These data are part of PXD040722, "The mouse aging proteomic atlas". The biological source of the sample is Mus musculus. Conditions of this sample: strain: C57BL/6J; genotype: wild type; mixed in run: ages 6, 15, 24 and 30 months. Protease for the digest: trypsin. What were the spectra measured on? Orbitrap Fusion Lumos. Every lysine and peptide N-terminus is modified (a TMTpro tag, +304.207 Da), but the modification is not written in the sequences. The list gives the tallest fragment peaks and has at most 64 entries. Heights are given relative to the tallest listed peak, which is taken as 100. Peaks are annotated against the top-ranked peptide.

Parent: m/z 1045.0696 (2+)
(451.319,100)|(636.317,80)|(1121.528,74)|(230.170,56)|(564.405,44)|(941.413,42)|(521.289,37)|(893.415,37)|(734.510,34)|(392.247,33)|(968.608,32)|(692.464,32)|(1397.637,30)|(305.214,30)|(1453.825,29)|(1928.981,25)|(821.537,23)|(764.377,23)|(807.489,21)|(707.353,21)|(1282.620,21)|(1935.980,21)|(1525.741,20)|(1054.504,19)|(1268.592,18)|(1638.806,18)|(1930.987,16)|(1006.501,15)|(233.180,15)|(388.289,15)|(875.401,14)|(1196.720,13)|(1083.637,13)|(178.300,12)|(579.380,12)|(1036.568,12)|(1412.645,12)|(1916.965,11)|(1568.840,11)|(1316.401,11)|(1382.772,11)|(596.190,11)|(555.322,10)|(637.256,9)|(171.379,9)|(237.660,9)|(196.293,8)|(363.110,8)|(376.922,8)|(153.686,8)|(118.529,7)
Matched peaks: y1 451.319, y2 564.405, y4 734.510, y5 821.537, y6 968.608, y7 1083.637, y8 1196.720, y10 1382.772, y11 1453.825, y12 1568.840, b1 392.247, b2 521.289, b3 636.317, b4 707.353, b5 764.377, b6 893.415, b7 1006.501, b8 1121.528, b9 1268.592, b11 1412.645, b12 1525.741, b13 1638.806, b6-H2O 875.401, cleaved tag 305.214
Potential peptides:
1. SEDAGELDFSGLLK - 0.99
PTMs: only the fixed ones
Formula: C80[13C]14H151N17[15N]4O31
Calculated mass: 2088.1236 Da
Precursor mass error: +0.5 ppm
Share of listed intensity explained: 62%
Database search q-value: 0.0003
Protein: Myosin-binding protein C, fast-type (Mybpc2, Q5XKE0)
Residues: 172-185
Taxon: Mus musculus
Stretches of unproven order: none